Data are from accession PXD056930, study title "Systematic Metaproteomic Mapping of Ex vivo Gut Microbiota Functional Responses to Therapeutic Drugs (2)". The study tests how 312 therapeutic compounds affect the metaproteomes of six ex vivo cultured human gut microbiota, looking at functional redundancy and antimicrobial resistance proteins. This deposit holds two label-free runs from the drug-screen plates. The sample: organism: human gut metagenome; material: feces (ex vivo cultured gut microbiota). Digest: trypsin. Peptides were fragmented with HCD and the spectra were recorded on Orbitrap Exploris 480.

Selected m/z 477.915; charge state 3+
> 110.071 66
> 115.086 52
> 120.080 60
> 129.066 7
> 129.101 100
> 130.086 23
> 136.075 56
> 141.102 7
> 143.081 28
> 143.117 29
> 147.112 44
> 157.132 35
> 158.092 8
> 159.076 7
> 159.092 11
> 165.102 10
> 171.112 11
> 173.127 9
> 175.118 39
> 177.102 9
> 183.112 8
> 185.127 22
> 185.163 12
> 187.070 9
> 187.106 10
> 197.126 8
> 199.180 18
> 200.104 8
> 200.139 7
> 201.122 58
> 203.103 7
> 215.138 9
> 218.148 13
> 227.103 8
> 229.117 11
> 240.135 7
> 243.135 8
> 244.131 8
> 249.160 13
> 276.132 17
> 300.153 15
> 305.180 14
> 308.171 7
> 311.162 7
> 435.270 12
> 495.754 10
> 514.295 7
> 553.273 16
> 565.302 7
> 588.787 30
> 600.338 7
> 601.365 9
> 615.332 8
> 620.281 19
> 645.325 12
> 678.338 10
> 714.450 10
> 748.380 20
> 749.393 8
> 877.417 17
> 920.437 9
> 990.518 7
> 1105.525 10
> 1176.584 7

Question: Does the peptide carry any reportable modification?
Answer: No, nothing to report.

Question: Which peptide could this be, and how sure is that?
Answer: AAIADLEKAEDSAK - 0.99

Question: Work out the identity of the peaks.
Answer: 115.086 (a2); 129.101 (y1-H2O); 130.086 (y1-NH3); 143.081 (b2); 147.112 (y1); 200.139 (y2-H2O); 201.122 (y2-NH3); 218.148 (y2); 300.153 (int. IAD); 305.180 (y3); 495.754 (y9(2+)); 553.273 (y10(2+)); 588.787 (y11(2+)); 620.281 (y6); 645.325 (y12(2+)); 748.380 (y7); 877.417 (y8); 990.518 (y9); 1105.525 (y10); 1176.584 (y11)

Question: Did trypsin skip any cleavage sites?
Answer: The enzyme failed to cut after K8, giving a count of 1.

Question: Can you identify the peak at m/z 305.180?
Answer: The signal at m/z 305.180 corresponds to y3, namely the last 3 residues (SAK), charge 1+.

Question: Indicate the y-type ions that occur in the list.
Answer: y1, y2, y3, y6, y7, y8, y9, y10, y11 and y12.

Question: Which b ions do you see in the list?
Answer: b2.